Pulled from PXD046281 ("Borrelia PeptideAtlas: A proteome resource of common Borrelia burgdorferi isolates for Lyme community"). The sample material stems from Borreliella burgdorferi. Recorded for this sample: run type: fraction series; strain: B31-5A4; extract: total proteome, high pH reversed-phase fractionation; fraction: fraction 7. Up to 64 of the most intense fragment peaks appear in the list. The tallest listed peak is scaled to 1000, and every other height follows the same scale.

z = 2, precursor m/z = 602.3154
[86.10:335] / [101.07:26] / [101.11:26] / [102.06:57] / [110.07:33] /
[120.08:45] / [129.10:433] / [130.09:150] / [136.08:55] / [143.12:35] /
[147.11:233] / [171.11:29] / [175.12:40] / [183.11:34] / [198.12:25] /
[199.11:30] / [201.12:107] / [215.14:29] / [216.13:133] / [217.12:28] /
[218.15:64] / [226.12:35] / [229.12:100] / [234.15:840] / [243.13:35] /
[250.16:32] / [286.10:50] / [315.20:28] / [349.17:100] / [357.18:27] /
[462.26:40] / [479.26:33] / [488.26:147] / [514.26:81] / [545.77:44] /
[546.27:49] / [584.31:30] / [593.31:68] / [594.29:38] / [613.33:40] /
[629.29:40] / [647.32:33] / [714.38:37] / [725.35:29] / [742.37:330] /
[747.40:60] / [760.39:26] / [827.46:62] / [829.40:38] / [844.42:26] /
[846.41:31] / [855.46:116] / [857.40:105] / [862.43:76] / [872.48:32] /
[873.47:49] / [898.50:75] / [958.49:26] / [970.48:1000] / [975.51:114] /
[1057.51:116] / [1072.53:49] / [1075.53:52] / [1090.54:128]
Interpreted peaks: 147.11 y1, 234.15 y2, 349.17 y3, 462.26 y4, 747.40 y6, 862.43 y7, 975.51 y8, 488.26 y8^2, 1090.54 y9, 545.77 y9^2, 229.12 b2, 613.33 b5, 742.37 b6, 855.46 b7, 970.48 b8, 1057.51 b9, 129.10 y1-H2O, 130.09 y1-NH3, 216.13 y2-H2O, 217.12 y2-NH3, 844.42 y7-H2O, 479.26 y8-H2O^2, 1072.53 y9-H2O, 725.35 b6-NH3, 201.12 a2, 714.38 a6, 827.46 a7, 593.31 prec-H2O^2, 215.14 int EL-CO, 243.13 int EL, 514.26 int LDRE, 86.10 imm L/I, 101.11 imm K, 102.06 imm E, 546.27 y9^2+i
Sequence: LDLDRELN[Deamidated]SK 99%
Chemical formula: C50H86N14O20
Calculated monoisotopic mass: 1202.6143 Da
Observed mass: 1202.616 Da